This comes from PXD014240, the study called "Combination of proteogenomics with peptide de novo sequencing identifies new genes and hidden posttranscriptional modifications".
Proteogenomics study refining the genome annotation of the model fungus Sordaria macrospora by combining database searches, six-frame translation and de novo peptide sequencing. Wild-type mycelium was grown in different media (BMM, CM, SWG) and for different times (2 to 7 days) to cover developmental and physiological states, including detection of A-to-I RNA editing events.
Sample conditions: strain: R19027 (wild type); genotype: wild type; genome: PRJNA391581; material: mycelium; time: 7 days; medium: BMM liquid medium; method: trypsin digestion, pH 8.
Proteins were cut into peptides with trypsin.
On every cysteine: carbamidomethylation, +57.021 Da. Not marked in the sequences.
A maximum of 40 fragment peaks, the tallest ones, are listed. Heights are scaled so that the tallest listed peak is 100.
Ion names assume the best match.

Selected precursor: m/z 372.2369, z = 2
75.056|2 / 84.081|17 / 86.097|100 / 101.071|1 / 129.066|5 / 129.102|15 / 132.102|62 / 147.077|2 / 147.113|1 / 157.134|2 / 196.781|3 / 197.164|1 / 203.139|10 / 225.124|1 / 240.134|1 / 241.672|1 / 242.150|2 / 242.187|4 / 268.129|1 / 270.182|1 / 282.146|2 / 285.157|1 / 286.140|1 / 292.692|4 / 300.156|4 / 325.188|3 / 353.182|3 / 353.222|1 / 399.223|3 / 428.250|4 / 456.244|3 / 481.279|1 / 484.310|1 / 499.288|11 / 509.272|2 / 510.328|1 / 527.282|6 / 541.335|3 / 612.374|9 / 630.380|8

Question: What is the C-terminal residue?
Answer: Residue: leucine or isoleucine (L/I).

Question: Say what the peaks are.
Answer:
m/z 132.102: y(1)
m/z 203.139: y(2)
m/z 630.380: y(6)
m/z 242.187: b(2)
m/z 484.310: b(4)
m/z 541.335: b(5)
m/z 612.374: b(6)
m/z 242.150: y(3)-H2O
m/z 353.222: b(3)-H2O
m/z 101.071: GA-CO internal
m/z 129.066: GA internal
m/z 282.146: ELG-H2O internal
m/z 300.156: ELG internal
m/z 428.250: KELG internal
m/z 84.081: imm. K-NH3
m/z 86.097: imm. L/I

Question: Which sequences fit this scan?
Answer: LKELGAL, almost certain

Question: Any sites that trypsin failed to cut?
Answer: The enzyme failed to cut after K2, giving a count of 1.